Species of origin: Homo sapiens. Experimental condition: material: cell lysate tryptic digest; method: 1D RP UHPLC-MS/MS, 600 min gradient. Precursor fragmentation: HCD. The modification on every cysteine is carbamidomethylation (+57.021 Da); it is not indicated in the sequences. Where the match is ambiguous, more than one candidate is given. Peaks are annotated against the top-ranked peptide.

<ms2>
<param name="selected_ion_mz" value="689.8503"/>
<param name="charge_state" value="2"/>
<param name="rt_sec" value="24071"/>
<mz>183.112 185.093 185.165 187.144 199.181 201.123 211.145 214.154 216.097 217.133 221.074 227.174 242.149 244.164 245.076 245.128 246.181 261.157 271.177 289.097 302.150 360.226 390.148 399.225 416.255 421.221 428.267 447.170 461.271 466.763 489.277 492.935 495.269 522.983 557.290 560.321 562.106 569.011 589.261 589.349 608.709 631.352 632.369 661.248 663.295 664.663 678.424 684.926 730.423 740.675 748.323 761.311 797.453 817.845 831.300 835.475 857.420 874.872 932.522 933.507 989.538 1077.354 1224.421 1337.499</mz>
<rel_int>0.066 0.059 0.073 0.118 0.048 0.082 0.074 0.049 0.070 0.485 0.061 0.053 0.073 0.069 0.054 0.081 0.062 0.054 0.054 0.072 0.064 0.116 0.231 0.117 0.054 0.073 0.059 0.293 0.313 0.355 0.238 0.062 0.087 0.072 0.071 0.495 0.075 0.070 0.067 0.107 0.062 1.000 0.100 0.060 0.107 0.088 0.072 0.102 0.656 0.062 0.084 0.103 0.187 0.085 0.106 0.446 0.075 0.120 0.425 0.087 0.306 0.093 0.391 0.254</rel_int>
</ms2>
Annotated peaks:
| m/z | ion |
|---|---|
| 246.181 | y2 |
| 302.150 | internal-FGP |
| 360.226 | y3 |
| 390.148 | b3 |
| 447.170 | b4 |
| 461.271 | y4 |
| 466.763 | y9++ |
| 495.269 | y10++ |
| 748.323 | b7 |
| 835.475 | y8 |
| 932.522 | y9 |
| 989.538 | y10 |
Top hit: (pyro)-QMFGPFGAVTNVK
Confidence: 0.99
Mods: cyclisation to pyroglutamate on the N-terminus
Chemical formula: C64H95N15O17S
Monoisotopic mass: 1377.6751 Da
Precursor mass error: +7.9 ppm
Intensity explained: 28%